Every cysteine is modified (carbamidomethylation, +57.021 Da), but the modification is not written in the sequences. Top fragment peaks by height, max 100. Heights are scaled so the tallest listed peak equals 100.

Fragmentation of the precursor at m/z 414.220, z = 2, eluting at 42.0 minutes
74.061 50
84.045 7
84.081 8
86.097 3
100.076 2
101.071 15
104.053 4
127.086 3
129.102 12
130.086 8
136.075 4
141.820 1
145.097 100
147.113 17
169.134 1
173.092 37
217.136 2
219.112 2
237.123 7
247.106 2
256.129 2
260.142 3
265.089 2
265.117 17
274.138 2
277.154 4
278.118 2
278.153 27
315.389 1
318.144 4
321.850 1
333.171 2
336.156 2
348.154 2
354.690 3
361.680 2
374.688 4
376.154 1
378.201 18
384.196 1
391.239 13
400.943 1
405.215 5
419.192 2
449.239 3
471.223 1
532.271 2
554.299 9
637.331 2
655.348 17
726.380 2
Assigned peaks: 147.113 is y(1), 278.153 is y(2), 391.239 is y(3), 554.299 is y(4), 655.348 is y(5), 726.380 is y(6), 173.092 is b(2), 274.138 is b(3), 129.102 is y(1)-H2O, 130.086 is y(1)-NH3, 260.142 is y(2)-H2O, 637.331 is y(5)-H2O, 354.690 is y(6)-H2O 2+, 256.129 is b(3)-H2O, 419.192 is b(4)-H2O, 532.271 is b(5)-H2O, 74.061 is a(1), 145.097 is a(2), 405.215 is p-H2O 2+, 237.123 is internal-TY-CO, 247.106 is internal-TY-H2O, 265.117 is internal-TY, 277.154 is internal-YL, 318.144 is internal-ATY-H2O, 336.156 is internal-ATY, 378.201 is internal-TYL, 449.239 is internal-ATYL, 84.081 is immonium K-NH3, 86.097 is immonium L/I, 104.053 is immonium M, 136.075 is immonium Y
Proposed peptide: TATYLMK
Est. probability: 95%
PTMs: none
Chemical formula: C37H62N8O11S
Theoretical neutral mass: 826.4259 Da
Cleavages seen: 6 of 6
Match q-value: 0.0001
Protein's organism: Bacillus atrophaeus
Precursor neutral mass: 826.425 Da
Order not fixed by the main ion series: none

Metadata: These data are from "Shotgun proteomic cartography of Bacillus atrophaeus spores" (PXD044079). Organism: Bacillus atrophaeus ATCC 9372. Shotgun proteomics was used to catalogue the proteome of Bacillus atrophaeus spores, a biological indicator used to test decontamination procedures. Four spore protein samples were analysed. Experimental condition: strain: ATCC 9372; material: spores; extract: SDS-PAGE single band, trypsin digest. Enzymatic digestion was performed using trypsin. Spectra were acquired on Q Exactive HF.